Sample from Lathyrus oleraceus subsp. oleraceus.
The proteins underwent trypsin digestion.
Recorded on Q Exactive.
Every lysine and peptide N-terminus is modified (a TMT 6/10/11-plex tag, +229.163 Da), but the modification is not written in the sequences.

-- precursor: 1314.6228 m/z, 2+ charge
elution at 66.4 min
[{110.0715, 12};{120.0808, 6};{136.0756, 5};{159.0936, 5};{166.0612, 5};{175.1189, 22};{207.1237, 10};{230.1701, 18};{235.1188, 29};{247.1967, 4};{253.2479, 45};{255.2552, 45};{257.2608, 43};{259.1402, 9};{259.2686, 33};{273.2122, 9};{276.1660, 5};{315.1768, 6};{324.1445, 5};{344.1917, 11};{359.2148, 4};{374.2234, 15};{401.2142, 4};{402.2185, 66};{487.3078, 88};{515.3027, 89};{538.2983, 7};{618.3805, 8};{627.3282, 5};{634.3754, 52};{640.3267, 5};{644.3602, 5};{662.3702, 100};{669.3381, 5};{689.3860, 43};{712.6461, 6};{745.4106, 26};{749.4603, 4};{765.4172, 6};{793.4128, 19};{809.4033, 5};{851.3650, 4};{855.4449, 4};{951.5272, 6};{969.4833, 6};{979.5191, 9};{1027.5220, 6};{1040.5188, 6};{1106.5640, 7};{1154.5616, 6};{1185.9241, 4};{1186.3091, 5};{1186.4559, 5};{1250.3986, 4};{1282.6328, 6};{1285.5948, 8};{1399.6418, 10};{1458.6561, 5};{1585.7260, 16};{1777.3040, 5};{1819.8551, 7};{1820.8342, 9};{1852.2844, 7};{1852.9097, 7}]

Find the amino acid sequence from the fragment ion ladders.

Since the precursor at m/z 1314.6228 has charge 2+, its neutral mass is 2627.231 Da.

With water plus a proton (19.018) as the starting point, the y ladder from the C-terminus reads:
y1 175.1189: +156.1011 = R
y2 276.1660: +101.0471 = T
y4 538.2983: +262.1323 = possibly V + Y (order not shown)
y5 669.3381: +131.0398 = M
y7 855.4449: +186.1068 = possibly S + V (order not shown)
y8 969.4833: +114.0384 = N
y9 1040.5188: +71.0355 = A
y10 1154.5616: +114.0428 = N
y11 1285.5948: +131.0332 = M
y12 1399.6418: +114.0470 = N
y13 1585.7260: +186.0842 = W
Gap between the last y ion and the whole peptide (MH+): 1042.51 = residues left unassigned

b-ion series, N-terminus onward, starting at 1.007 (a proton):
b2 402.2185: +401.2112 = possibly D + G, after taking off the terminal +229.16 (order not shown)
b3 515.3027: +113.0842 = L/I
b4 662.3702: +147.0675 = F
b5 809.4033: +147.0331 = M(+15.99)

Given the precursor mass, the b ion at 809.4033 and the y ion at 1585.7260 break bonds that are 234.12 apart: possibly A + Y, or F + S, or H + P (order not shown)

These steps get as far as (401.2112 Da)LFM(ox)(234.12 Da)WNMNAN(186.1068 Da)M(262.1323 Da)TR, leaving the gaps open. Read L as L or I.

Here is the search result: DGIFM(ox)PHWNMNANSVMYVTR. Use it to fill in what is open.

401.2112: (tmt)-DG, 401.211 by calculation
234.12: PH, 234.112 by calculation
186.1068: SV, 186.100 by calculation
262.1323: YV, 262.132 by calculation
Calculated mass 2627.229 Da; observed 2627.231 Da.

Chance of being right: 98%
Assignments: y1 (175.1189), y2 (276.1660), y4 (538.2983), y5 (669.3381), y7 (855.4449), y8 (969.4833), y9 (1040.5188), y10 (1154.5616), y11 (1285.5948), y12 (1399.6418), y13 (1585.7260), b2 (402.2185), b3 (515.3027), b4 (662.3702), b5 (809.4033), y2-NH3 (259.1402), b4-H2O (644.3602), b5-CH4SO (745.4106), b7-CH4SO (979.5191), a2 (374.2234), a3 (487.3078), a4 (634.3754), internal PH-CO (207.1237), internal PH (235.1188), internal HW (324.1445), immonium H (110.0715), immonium F (120.0808), immonium Y (136.0756), immonium W (159.0936), intact tag (230.1701)